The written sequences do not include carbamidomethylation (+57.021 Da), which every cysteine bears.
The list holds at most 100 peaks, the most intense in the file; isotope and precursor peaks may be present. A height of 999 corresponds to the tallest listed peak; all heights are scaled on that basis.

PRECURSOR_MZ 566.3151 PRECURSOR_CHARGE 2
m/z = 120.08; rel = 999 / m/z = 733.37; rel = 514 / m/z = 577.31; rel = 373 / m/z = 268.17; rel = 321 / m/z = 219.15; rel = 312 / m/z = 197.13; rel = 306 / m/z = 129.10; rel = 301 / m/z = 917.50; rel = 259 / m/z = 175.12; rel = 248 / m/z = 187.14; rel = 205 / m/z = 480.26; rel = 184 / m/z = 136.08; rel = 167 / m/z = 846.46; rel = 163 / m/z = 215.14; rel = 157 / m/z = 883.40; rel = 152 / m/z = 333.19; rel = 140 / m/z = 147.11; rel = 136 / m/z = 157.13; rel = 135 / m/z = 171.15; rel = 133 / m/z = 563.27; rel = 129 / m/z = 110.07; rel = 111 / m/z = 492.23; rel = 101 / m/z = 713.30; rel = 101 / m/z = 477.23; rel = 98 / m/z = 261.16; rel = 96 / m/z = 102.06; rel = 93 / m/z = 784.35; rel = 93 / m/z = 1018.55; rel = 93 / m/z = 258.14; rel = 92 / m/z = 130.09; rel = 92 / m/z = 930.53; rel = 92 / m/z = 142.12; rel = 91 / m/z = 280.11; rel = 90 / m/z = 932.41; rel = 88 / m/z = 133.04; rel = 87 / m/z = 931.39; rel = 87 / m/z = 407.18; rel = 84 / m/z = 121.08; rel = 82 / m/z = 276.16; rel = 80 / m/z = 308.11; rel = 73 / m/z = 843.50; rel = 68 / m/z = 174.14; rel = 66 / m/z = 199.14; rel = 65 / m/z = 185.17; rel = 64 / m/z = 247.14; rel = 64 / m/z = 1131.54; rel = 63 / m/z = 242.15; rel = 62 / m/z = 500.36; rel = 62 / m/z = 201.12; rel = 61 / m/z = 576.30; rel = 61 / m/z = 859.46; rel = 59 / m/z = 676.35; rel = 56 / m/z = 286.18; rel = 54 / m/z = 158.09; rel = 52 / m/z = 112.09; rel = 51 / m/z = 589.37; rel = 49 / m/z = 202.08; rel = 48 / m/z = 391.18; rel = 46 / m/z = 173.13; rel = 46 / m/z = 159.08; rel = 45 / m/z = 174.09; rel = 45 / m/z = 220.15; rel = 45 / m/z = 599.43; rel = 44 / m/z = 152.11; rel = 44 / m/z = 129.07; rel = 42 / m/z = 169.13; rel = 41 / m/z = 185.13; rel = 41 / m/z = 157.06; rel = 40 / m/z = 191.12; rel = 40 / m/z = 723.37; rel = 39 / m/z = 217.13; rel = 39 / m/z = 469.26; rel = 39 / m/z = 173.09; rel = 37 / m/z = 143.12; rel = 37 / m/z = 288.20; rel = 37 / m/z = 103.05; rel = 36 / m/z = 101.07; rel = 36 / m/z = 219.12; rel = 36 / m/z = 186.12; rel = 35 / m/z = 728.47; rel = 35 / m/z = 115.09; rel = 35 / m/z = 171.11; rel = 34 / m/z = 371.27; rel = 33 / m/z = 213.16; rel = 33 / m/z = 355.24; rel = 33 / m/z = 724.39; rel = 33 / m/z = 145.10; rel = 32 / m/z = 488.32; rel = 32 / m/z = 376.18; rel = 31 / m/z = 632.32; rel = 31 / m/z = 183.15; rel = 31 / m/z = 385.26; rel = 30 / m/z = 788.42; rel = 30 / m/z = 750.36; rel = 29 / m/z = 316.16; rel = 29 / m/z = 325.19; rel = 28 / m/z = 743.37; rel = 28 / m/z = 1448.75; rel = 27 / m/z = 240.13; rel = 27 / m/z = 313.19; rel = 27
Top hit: LTAIGLATDEK
Confidence: confident
PTMs: none
Theoretical neutral mass: 1130.6183 Da
Precursor error: -2.3 ppm
Intensity explained: 34%
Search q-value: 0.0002
Stretches of unproven order: none
Fragment assignments: 733.37 (y7) | 268.17 (b3-H2O) | 197.13 (b2-H2O) | 129.10 (y1-H2O) | 917.50 (y9) | 187.14 (a2) | 846.46 (y8) | 215.14 (b2) | 147.11 (y1) | 563.27 (y5) | 492.23 (y4) | 102.06 (immonium E) | 1018.55 (y10) | 258.14 (y2-H2O) | 130.09 (y1-NH3) | 276.16 (y2) | 242.15 (internal AIG) | 676.35 (y6) | 286.18 (b3) | 391.18 (y3)

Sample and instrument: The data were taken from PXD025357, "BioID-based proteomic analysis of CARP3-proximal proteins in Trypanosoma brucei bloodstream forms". Species of origin: Trypanosoma brucei. Sample conditions: material: cells; time: bloodstream form. Digest: trypsin. The mass spectrometer was Q Exactive. Fragment peaks have been charge-reduced to 1+ wherever their charge could be determined.